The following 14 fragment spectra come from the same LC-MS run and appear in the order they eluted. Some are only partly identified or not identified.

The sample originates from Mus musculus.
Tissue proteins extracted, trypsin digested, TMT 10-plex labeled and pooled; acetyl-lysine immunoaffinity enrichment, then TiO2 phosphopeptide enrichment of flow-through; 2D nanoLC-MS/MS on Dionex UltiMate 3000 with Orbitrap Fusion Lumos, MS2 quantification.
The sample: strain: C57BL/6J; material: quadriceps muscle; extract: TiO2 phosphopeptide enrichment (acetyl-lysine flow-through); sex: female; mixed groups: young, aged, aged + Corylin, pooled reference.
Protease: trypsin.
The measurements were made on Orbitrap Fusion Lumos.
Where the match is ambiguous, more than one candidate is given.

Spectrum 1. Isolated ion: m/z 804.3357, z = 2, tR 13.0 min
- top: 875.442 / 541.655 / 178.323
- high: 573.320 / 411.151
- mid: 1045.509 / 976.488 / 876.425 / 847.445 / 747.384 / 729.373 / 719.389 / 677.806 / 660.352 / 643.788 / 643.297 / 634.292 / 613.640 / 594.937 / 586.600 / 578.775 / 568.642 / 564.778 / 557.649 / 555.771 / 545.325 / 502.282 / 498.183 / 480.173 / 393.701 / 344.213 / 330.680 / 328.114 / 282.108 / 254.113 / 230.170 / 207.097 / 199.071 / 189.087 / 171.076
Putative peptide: [TMT6plex]-NTGASSGATS[Phospho]EEST (prob. 0.90); [TMT6plex]-NTGASSGATSEES[Phospho]T (prob. 0.10)
Calculated mass: 1606.6562 Da
Precursor mass error: +0.4 ppm
Matched intensity: 35%
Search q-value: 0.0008
Annotation under the best match: 189.09 [y2-H2O]; 207.10 [y2]; 230.17 [intact tag]; 344.21 [b1]; 502.28 [b3]; 545.33 [a4]; 573.32 [b4]; 660.35 [b5]; 719.39 [a6]; 729.37 [b6-H2O]; 747.38 [b6]; 847.45 [a8]; 875.44 [b8]; 976.49 [b9]; 1045.51 [b10-H3PO4]

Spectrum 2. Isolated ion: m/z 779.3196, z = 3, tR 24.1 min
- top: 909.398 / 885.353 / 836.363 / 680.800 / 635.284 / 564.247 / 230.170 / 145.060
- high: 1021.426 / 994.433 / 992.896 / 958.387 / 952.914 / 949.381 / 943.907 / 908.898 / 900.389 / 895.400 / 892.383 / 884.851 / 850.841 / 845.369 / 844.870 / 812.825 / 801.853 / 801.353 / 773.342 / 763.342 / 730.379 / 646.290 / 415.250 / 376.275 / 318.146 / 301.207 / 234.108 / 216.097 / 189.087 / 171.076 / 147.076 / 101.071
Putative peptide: [TMT6plex]-ANC[Methylthio]AQEENRS[Phospho]PSGSQSTSGA (prob. 0.95)
Calculated mass: 2334.9409 Da
Precursor mass error: -1.7 ppm
Matched intensity: 76%
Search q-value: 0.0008
Annotation: 101.07 [imm Q]; 145.06 [int SG]; 147.08 [y2]; 171.08 [int ST-H2O]; 189.09 [int ST]; 216.10 [y3-H2O]; 230.17 [intact tag]; 234.11 [y3]; 301.21 [b1]; 415.25 [b2]; 564.25 [b3]; 635.28 [b4]; 646.29 [b9^2+]; 680.80 [b10-H3PO4^2+]; 763.34 [b5]; 801.35 [b13-H3PO4^2+]; 801.85 [b13-H3PO4^2+ isotope]; 812.83 [b12-H2O^2+]; 844.87 [b14-H3PO4^2+]; 845.37 [b14-H3PO4^2+ isotope]; 884.85 [b14-H2O^2+]; 885.35 [b14-H2O^2+ isotope]; 892.38 [b6]; 908.90 [b15-H3PO4^2+]; 909.40 [b15-H3PO4^2+ isotope]; 949.38 [b15-NH3^2+]; 992.90 [b16-NH3^2+]; 1021.43 [b7]

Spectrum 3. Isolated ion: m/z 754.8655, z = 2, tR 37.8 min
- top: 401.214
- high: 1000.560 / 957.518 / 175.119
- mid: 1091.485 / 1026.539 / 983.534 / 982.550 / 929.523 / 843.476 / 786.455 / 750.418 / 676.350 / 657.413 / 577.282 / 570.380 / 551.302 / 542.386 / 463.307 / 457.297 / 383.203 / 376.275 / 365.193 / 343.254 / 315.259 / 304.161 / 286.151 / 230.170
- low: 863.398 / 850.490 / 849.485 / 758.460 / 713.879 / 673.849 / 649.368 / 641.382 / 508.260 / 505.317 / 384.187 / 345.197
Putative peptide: [TMT6plex]-INISEGNC[Trioxidation]PER (prob. 0.90)
Calculated mass: 1507.7140 Da
Precursor mass error: +1.6 ppm
Matched intensity: 62%
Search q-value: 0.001
Annotation: 175.12 [y1]; 230.17 [intact tag]; 286.15 [y2-H2O]; 304.16 [y2]; 315.26 [a1]; 343.25 [b1]; 383.20 [y3-H2O]; 384.19 [y3-NH3]; 401.21 [y3]; 457.30 [b2]; 542.39 [a3]; 570.38 [b3]; 657.41 [b4]; 758.46 [a5]; 786.46 [b5]; 843.48 [b6]; 929.52 [a7]; 957.52 [b7]; 1091.49 [b8-NH3]

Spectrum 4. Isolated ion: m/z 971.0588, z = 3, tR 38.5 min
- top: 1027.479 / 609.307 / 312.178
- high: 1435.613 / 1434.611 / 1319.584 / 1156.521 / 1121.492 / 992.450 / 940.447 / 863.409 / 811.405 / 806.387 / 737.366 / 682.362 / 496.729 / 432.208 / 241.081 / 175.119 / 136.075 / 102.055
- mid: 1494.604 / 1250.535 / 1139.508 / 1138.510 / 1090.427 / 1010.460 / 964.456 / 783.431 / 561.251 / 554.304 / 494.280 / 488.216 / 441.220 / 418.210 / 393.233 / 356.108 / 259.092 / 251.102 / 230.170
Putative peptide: [TMT6plex]-YTDQSGEEEEDYES[Phospho]EEQLQ[Deamidated]HR (prob. 0.90)
Calculated mass: 2910.1556 Da
Precursor mass error: -0.3 ppm
Matched intensity: 67%
Annotation: 102.06 [imm E]; 136.08 [imm Y]; 175.12 [y1]; 230.17 [intact tag]; 241.08 [int EE-H2O]; 259.09 [int EE]; 312.18 [y2]; 393.23 [b1]; 441.22 [y3]; 494.28 [b2]; 554.30 [y4]; 609.31 [b3]; 682.36 [y5]; 737.37 [b4]; 806.39 [b5-H2O]; 811.41 [y6]; 863.41 [b6-H2O]; 940.45 [y7]; 992.45 [b7-H2O]; 1010.46 [b7]; 1090.43 [y8-NH3]; 1121.49 [b8-H2O]; 1138.51 [y9-H3PO4]; 1139.51 [b8]; 1250.54 [b9-H2O]; 1494.60 [b11-H2O]

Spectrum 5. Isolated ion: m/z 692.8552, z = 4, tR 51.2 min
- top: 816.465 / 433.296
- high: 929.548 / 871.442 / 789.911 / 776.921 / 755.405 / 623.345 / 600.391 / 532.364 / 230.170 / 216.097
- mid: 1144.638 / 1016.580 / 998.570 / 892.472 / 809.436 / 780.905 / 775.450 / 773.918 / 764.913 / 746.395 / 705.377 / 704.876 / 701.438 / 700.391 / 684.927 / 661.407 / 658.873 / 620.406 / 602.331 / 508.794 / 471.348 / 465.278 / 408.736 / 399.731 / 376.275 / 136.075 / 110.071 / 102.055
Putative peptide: [TMT6plex]-VDK[TMT6plex]GDSGQYTC[Methylthio]YAVNEVGK[TMT6plex] at M+2 (prob. 0.90)
Calculated mass: 2765.3973 Da
Matched intensity: 36%
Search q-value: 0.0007
Annotation: 102.06 [imm E]; 136.08 [imm Y]; 230.17 [intact tag]; 376.28 [y1]; 433.30 [y2]; 532.36 [y3]; 623.35 [b8^2+]; 661.41 [y4]; 704.88 [b9^2+]; 705.38 [b9^2+ isotope]; 746.40 [b10-H2O^2+]; 755.41 [b10^2+]; 775.45 [y5]

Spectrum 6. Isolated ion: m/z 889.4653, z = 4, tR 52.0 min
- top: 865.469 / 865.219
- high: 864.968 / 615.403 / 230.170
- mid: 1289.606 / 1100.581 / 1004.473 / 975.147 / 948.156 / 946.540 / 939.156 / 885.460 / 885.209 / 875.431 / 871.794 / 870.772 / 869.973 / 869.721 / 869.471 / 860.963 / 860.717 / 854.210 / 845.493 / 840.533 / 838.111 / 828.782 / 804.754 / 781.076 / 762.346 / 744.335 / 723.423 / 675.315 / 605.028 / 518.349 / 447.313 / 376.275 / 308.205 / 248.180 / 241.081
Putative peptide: [TMT6plex]-DESNSIQ[Deamidated]LGDLAGNK[TMT6plex]RNS[Phospho]AVTTEPAAK[TMT6plex] (prob. 0.90)
Calculated mass: 3553.8234 Da
Precursor mass error: +2.5 ppm
Matched intensity: 68%
Annotation: 230.17 [intact tag]; 308.21 [y4^2+]; 376.28 [y1]; 447.31 [y2]; 518.35 [y3]; 615.40 [y4]; 675.32 [b4]; 744.34 [b5-H2O]; 762.35 [b5]; 845.49 [y6]; 864.97 [precursor-H3PO4^4+]; 865.22 [precursor-H3PO4^4+ isotope]; 865.47 [precursor-H3PO4^4+ 2nd isotope]; 875.43 [b6]; 885.21 [precursor-NH3^4+]; 885.46 [precursor-NH3^4+ isotope]; 946.54 [y7]; 1004.47 [b7]; 1289.61 [b10]

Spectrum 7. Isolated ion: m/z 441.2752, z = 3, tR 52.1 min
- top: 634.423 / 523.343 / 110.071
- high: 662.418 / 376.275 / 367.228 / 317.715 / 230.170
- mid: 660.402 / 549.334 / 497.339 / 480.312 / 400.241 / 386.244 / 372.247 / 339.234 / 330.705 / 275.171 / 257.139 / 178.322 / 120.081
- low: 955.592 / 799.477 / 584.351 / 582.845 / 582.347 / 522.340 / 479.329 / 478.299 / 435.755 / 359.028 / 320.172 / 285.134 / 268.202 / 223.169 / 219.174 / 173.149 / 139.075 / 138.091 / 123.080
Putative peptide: [TMT6plex]-HIS[Dehydrated]IHFK[TMT6plex] (prob. 0.90)
Calculated mass: 1320.8072 Da
Precursor mass error: -2.6 ppm
Matched intensity: 78%
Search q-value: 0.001
Annotation: 110.07 [imm H]; 120.08 [imm F]; 230.17 [intact tag]; 257.14 [int HF-CO]; 275.17 [b3^2+]; 285.13 [int HF]; 320.17 [int S[Dehydrated]IH]; 330.71 [y3^2+]; 339.23 [a1]; 367.23 [b1]; 376.28 [y1]; 400.24 [b5^2+]; 478.30 [y6^2+]; 480.31 [b2]; 523.34 [y2]; 549.33 [b3]; 634.42 [a4]; 660.40 [y3]; 662.42 [b4]; 799.48 [b5]; 955.59 [y6]

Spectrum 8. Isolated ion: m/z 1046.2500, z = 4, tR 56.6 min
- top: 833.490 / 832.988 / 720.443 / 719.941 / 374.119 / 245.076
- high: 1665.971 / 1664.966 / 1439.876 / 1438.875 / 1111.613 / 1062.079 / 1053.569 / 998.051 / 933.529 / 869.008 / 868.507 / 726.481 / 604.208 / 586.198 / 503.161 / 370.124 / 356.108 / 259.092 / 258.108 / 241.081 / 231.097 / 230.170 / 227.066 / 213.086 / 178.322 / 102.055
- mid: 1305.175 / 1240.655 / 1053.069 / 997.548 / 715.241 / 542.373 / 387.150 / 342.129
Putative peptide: [TMT6plex]-EQY[Phospho]EEEEEAQEEEVQEEAPEPEEK[TMT6plex]PRPK[TMT6plex] (prob. 0.60)
Annotation: 102.06 [imm E]; 230.17 [intact tag]; 387.15 [int QEE]; 542.37 [y5^2+]; 719.94 [y8^2+]; 720.44 [y8^2+ isotope]; 726.48 [y4]; 832.99 [y10^2+]; 833.49 [y10^2+ isotope]; 868.51 [y11^2+]; 869.01 [y11^2+ isotope]; 997.55 [y13^2+]; 998.05 [y13^2+ isotope]; 1053.07 [y14-NH3^2+]; 1053.57 [y14-NH3^2+ isotope]; 1438.88 [y8]; 1439.88 [y8 isotope]; 1664.97 [y10]; 1665.97 [y10 isotope]

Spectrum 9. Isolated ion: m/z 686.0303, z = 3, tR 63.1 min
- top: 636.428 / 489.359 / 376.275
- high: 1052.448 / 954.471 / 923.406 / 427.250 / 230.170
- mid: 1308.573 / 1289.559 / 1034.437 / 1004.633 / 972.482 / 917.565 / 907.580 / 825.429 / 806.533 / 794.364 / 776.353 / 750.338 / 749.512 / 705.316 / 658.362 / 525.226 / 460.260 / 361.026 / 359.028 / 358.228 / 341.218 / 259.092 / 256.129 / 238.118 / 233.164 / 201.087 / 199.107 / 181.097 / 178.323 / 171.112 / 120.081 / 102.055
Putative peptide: [TMT6plex]-QS[Phospho]PTAEEPTGIFLK[TMT6plex] (prob. 0.99)
Calculated mass: 2055.0695 Da
Precursor mass error: -0.2 ppm
Matched intensity: 87%
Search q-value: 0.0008
Annotation: 102.06 [imm E]; 120.08 [imm F]; 171.11 [int GI]; 181.10 [int PT-H2O]; 199.11 [int PT]; 201.09 [int AE]; 230.17 [intact tag]; 238.12 [int PTG-H2O]; 256.13 [int PTG]; 259.09 [int EE]; 358.23 [b1]; 376.28 [y1]; 427.25 [b2-H3PO4]; 489.36 [y2]; 525.23 [b2]; 636.43 [y3]; 705.32 [b4-H2O]; 749.51 [y4]; 776.35 [b5-H2O]; 794.36 [b5]; 806.53 [y5]; 825.43 [b6-H3PO4]; 907.58 [y6]; 923.41 [b6]; 954.47 [b7-H3PO4]; 1004.63 [y7]; 1034.44 [b7-H2O]; 1052.45 [b7]; 1289.56 [b10-H2O]

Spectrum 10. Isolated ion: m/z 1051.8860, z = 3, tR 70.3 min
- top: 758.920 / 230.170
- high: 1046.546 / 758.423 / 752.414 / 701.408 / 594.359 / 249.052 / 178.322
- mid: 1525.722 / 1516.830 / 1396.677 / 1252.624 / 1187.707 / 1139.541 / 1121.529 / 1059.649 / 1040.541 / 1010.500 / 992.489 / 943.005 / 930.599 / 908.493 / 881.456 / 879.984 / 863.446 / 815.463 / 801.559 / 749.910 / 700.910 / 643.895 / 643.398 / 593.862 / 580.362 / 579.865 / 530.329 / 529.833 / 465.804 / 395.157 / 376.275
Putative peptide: [TMT6plex]-TK[TMT6plex]EIEQVYRQDC[Methylthio]ETFGM[Oxidation]VVK[TMT6plex] at M+1 (prob. 0.75)
Annotation: 230.17 [intact tag]; 376.28 [y1]; 465.80 [b4^2+]; 530.33 [b5^2+]; 594.36 [b6^2+]; 643.90 [b7^2+]; 930.60 [b4]; 1059.65 [b5]; 1187.71 [b6]

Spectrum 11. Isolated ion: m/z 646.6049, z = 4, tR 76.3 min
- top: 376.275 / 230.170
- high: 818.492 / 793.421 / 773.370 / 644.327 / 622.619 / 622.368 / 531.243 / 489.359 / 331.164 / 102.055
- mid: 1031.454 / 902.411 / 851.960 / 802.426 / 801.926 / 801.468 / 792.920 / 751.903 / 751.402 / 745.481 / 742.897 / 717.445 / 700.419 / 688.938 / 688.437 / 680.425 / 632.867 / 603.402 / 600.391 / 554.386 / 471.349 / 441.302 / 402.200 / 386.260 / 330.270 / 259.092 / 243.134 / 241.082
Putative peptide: [TMT6plex]-C[Methylthio]SELEEELK[TMT6plex]TVTNNLK[TMT6plex] (prob. 0.40)
Annotation: 102.06 [imm E]; 230.17 [intact tag]; 376.28 [y1]; 471.35 [y2-H2O]; 489.36 [y2]; 600.39 [int ELK[TMT6plex]]; 603.40 [y3]; 688.44 [y8^2+]; 688.94 [y8^2+ isotope]; 700.42 [y4-NH3]; 717.45 [y4]; 801.47 [y5-NH3]; 818.49 [y5]

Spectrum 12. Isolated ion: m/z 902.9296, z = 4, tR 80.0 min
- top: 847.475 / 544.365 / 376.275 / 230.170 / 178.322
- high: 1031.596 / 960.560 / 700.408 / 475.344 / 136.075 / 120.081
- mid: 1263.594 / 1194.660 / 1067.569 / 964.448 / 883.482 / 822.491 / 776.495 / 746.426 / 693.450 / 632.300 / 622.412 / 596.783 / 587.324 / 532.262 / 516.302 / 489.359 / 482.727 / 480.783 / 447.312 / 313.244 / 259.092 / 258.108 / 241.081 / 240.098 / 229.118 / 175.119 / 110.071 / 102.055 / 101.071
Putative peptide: [TMT6plex]-ELDLFLAYYVQEQDSGQSGS[Phospho]PSHSDPAK[TMT6plex] at M+2 (prob. 0.40); [TMT6plex]-ELDLFLAYYVQEQDS[Phospho]GQSGSPSHSDPAK[TMT6plex] at M+2 (prob. 0.15); [TMT6plex]-ELDLFLAYYVQEQDSGQS[Phospho]GSPSHSDPAK[TMT6plex] at M+2 (prob. 0.15); [TMT6plex]-ELDLFLAYY[Phospho]VQEQDSGQSGSPSHSDPAK[TMT6plex] at M+2 (prob. 0.10)
Annotation under the best match: 101.07 [imm Q]; 102.06 [imm E]; 110.07 [imm H]; 120.08 [imm F]; 136.08 [imm Y]; 229.12 [int LD]; 230.17 [intact tag]; 240.10 [int QE-H2O]; 258.11 [int QE]; 376.28 [y1]; 447.31 [y2]; 544.37 [y3]; 587.32 [b3]; 700.41 [b4]; 746.43 [y5]; 847.48 [b5]; 883.48 [y6]; 960.56 [b6]; 1031.60 [b7]; 1067.57 [y8]; 1194.66 [b8]

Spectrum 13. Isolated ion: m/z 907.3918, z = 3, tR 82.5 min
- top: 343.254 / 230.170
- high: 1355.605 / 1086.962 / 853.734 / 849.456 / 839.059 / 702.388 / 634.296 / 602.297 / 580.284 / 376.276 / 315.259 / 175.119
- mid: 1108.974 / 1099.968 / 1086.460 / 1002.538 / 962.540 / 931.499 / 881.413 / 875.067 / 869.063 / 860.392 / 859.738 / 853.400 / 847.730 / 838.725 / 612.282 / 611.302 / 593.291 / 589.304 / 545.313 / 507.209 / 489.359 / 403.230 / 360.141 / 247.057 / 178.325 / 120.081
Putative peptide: [TMT6plex]-LPC[Methylthio]IFIC[Methylthio]ENNRYGM[Oxidation]GTS[Phospho]VER at M+1 (prob. 0.35); [TMT6plex]-LPC[Methylthio]IFIC[Methylthio]EN[Deamidated]NRY[Phospho]GM[Oxidation]GTSVER (prob. 0.25); [TMT6plex]-LPC[Methylthio]IFIC[Methylthio]ENNRYGM[Oxidation]GT[Phospho]SVER at M+1 (prob. 0.10); [TMT6plex]-LPC[Methylthio]IFIC[Methylthio]ENN[Deamidated]RY[Phospho]GM[Oxidation]GTSVER (prob. 0.05)
Annotation under the best match: 120.08 [imm F]; 175.12 [y1]; 230.17 [intact tag]; 315.26 [a1]; 343.25 [b1]; 360.14 [int PC[Methylthio]I]; 403.23 [y3]; 507.21 [int PC[Methylthio]IF]; 589.30 [b3]; 634.30 [y11-H3PO4^2+]; 702.39 [b4]; 849.46 [b5]; 962.54 [b6]

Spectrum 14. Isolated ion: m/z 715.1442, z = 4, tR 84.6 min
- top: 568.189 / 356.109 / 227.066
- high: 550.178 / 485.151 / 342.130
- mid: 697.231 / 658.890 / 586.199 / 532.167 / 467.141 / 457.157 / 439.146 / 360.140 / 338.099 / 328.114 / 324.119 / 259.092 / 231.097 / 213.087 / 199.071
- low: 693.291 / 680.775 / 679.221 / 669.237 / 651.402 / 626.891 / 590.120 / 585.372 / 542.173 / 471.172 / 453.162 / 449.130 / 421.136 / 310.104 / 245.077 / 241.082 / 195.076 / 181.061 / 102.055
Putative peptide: [TMT6plex]-EEISLLEDLN[Deamidated]QVIENRLENK[TMT6plex] (prob. 0.10); [TMT6plex]-EEISLLEDLNQVIEN[Deamidated]RLENK[TMT6plex] (prob. 0.10); [TMT6plex]-EEISLLEDLNQVIENRLENK[TMT6plex] at M+1 (prob. 0.10); [TMT6plex]-EEISLLEDLNQ[Deamidated]VIENRLENK[TMT6plex] (prob. 0.10)
Annotation under the best match: 102.06 [imm E]